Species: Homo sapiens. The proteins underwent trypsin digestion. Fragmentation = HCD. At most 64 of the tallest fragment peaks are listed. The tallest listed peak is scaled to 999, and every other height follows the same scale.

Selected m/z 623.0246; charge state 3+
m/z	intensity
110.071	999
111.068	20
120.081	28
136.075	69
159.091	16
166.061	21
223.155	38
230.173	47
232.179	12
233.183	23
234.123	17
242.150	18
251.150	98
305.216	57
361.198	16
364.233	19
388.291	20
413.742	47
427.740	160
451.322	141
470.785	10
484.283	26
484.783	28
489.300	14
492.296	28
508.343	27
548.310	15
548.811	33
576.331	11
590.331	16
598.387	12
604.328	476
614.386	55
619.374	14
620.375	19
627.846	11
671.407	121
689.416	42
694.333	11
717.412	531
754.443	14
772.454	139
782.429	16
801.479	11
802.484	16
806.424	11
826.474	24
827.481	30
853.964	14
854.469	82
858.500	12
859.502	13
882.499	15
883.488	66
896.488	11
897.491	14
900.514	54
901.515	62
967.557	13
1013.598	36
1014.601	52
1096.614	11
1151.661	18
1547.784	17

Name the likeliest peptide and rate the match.
[TMTpro]-PSDLHLQTGYK[TMTpro]
Probability: 99%

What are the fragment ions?
- y1, 451.32
- y2, 614.39
- y3, 671.41
- y4, 772.45
- y5, 900.51
- y6, 1013.60
- b2, 489.30
- b3, 604.33
- b4, 717.41
- b5, 854.47
- b5 2+, 427.74
- b6, 967.56
- b6 2+, 484.28
- b7 2+, 548.31
- y4-H2O, 754.44
- y5-H2O, 882.50
- y5-NH3, 883.49
- a3, 576.33
- a4, 689.42
- a5, 826.47
- internal-LH-CO, 223.16
- internal-LQ, 242.15
- internal-LH, 251.15
- internal-LHL, 364.23
- internal-LHLQ, 492.30
- imm(H), 110.07
- imm(Y), 136.08
- intact tag, 305.22
- b6 2+ 13C, 484.78